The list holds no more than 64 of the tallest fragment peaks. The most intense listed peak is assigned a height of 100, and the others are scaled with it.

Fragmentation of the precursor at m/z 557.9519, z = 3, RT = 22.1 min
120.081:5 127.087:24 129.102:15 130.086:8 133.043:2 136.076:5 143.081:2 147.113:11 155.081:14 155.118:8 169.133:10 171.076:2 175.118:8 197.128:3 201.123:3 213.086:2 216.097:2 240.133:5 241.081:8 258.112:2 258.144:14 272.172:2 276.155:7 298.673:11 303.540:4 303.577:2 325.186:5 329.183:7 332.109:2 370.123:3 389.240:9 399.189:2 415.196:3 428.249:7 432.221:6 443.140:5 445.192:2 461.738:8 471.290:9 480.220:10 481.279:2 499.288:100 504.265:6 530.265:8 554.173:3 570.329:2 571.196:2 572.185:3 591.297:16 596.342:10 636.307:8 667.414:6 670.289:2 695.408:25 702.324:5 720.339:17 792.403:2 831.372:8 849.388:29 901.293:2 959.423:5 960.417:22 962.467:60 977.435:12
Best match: KEAVAPVQEESDLEK
Confidence in the match: very strong
Lower-ranked matches: -
PTMs: none
Explained intensity: 65%
Backbone bonds with an ion: 13 of 14
Source protein: Cytoplasmic dynein 1 intermediate chain 2 (DYNC1I2, Q13409)
Taxon: Homo sapiens
Identified fragments:
- 129.102: y1-H2O
- 130.086: y1-NH3
- 147.113: y1
- 169.133: internal PV-CO
- 197.128: internal PV
- 240.133: b2-H2O
- 258.144: b2
- 276.155: y2
- 298.673: b6^2
- 325.186: internal PVQ
- 329.183: b3
- 332.109: internal ESD
- 389.240: y3
- 428.249: b4
- 445.192: internal ESDL
- 471.290: a5
- 480.220: y8-H2O^2
- 481.279: b5-H2O
- 499.288: b5
- 504.265: y4
- 591.297: y5
- 596.342: b6
- 667.414: a7
- 695.408: b7
- 702.324: y6-H2O
- 720.339: y6
- 831.372: y7-H2O
- 849.388: y7
- 959.423: y8-H2O
- 960.417: y8-NH3
- 977.435: y8

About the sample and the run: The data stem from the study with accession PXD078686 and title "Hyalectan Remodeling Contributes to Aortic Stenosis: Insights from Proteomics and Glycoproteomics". Organism of origin: Homo sapiens. The enzyme used for digestion was trypsin. Fragment spectra were generated by HCD and measured on Q Exactive HF.